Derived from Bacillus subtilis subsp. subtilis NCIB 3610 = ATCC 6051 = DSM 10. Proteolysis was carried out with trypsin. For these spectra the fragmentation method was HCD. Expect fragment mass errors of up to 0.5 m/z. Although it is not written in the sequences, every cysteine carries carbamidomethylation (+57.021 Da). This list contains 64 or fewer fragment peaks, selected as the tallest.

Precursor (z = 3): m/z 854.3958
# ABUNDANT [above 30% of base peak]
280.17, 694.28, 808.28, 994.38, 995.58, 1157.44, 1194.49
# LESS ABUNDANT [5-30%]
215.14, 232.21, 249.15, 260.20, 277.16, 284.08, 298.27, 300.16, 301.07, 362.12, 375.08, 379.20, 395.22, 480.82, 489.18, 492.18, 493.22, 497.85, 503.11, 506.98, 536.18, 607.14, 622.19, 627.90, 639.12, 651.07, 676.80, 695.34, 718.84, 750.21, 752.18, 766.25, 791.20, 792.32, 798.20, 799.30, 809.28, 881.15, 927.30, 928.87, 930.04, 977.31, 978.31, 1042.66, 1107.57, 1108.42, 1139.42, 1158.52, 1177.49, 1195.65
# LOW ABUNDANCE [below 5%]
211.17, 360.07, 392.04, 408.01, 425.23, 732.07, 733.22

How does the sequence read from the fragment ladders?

The precursor, m/z 854.3958 with charge state 3+, has neutral mass 2560.166 Da.

y fragments, read from the C-terminus, starting with one water and one proton (19.018):
y2 232.21: +213.19 = a gap (could be G + R, or N + V, in either order)
y3 379.20: +146.99 = F
y4 492.18: +112.98 = L/I
y5 607.14: +114.96 = D
y6 694.28: +87.14 = S
y7 808.28: +114.00 = N
y8 994.38: +186.10 = W
y9 1107.57: +113.19 = L/I
y10 1194.49: +86.92 = S
Taking the last y ion from MH+ leaves 1366.68 = an open gap

Series: b; read from: N-terminus; start: a proton (1.007):
b2 277.16: +276.15 = a gap (could be E + F, or E + M(+15.99), or L/I + Y, in either order)
b3 408.01: +130.85 = M
b4 536.18: +128.17 = K/Q
b5 651.07: +114.89 = D
b6 798.20: +147.13 = F
b7 927.30: +129.10 = E
b9 1157.44: +230.14 = a gap (could be D + D, or E + T, or M + V, in either order)

From b 1157.44, y 1194.49 and the neutral mass: 210.25 = a gap (could be L/I + P, in either order)

These steps get as far as (276.15 Da)M(K/Q)DFE(230.14 Da)(210.25 Da)SLWNSDLF(213.19 Da), leaving the gaps open. I and L are not distinguished.

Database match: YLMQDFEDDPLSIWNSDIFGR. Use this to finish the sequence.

- YL: calculated 276.147, observed 276.15
- DD: calculated 230.054, observed 230.14
- PL: calculated 210.137, observed 210.25
- GR: calculated 213.123, observed 213.19
Peptide mass: 2560.158 Da (calculated).

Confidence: very strong, 99%
Assignments: 232.21 -> y2 +GR | 379.20 -> y3 +F | 492.18 -> y4 +I | 607.14 -> y5 +D | 694.28 -> y6 +S | 808.28 -> y7 +N | 994.38 -> y8 +W | 497.85 -> y8^2 | 1107.57 -> y9 +I | 1194.49 -> y10 +S | 277.16 -> b2 +YL | 408.01 -> b3 +M | 536.18 -> b4 +Q | 651.07 -> b5 +D | 798.20 -> b6 +F | 927.30 -> b7 +E | 1157.44 -> b9 +DD | 627.90 -> b10^2 +P | 215.14 -> y2-17 | 362.12 -> y3-17 | 977.31 -> y8-17 | 1177.49 -> y10-17 | 1139.42 -> b9-18 | 718.84 -> b12-18^2 | 249.15 -> a2 | 493.22 -> y4+i | 695.34 -> y6+i | 799.30 -> b6+i | 809.28 -> y7+i | 978.31 -> y8-17+i | 995.58 -> y8+i | 1108.42 -> y9+i | 1158.52 -> b9+i | 1195.65 -> y10+i